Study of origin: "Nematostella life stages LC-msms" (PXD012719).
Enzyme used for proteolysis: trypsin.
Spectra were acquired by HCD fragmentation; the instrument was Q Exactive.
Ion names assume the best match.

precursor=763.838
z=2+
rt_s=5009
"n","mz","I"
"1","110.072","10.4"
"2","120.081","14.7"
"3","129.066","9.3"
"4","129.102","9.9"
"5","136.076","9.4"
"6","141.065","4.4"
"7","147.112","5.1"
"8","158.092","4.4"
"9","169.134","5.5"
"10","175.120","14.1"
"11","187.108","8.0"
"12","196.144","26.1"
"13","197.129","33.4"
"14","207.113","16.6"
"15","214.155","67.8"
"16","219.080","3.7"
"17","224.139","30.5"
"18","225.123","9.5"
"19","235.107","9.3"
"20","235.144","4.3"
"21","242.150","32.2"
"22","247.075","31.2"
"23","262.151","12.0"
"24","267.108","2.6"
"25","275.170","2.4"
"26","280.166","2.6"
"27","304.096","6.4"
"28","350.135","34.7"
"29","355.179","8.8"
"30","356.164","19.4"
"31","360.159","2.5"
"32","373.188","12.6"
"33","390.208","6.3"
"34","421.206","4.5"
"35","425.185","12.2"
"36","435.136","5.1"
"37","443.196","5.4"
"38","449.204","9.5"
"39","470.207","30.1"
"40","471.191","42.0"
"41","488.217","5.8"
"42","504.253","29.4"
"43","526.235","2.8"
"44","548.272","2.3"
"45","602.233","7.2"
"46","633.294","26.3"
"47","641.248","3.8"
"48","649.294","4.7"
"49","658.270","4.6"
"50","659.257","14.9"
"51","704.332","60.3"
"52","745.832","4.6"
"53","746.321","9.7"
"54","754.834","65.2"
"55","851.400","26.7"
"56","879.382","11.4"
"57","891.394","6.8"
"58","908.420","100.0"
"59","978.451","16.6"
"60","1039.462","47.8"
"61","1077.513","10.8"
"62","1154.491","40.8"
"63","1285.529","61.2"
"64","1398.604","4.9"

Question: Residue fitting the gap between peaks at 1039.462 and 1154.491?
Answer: The difference is 115.029, which corresponds to aspartate (D), residue mass 115.027.

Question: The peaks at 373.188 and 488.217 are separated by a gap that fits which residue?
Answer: The two peaks differ by 115.029; this matches aspartate (D), residue mass 115.027.

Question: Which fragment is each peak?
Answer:
908.420 y8
214.155 a2
754.834 p-H2O(2+)
1285.529 y11
704.332 y6
1039.462 y9
471.191 b4-NH3
1154.491 y10
242.150 b2
247.075 internal MD
224.139 b2-H2O
470.207 b4-H2O
504.253 y4
851.400 y7
633.294 y5
356.164 b3-NH3
659.257 b6-NH3
120.081 imm. F
175.120 y1
373.188 b3
262.151 y2
225.123 b2-NH3
355.179 b3-H2O
602.233 b5-NH3
891.394 y8-NH3
304.096 internal DMG
390.208 y3
488.217 b4
435.136 internal MDMG
1398.604 y12
658.270 b6-H2O
158.092 y1-NH3
219.080 internal MD-CO
360.159 internal LMD

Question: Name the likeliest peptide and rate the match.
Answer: QLMDMGFAENQSR - secure

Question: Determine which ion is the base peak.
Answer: The m/z 908.420 peak is y8, meaning the last 8 residues (GFAENQSR), charge 1+.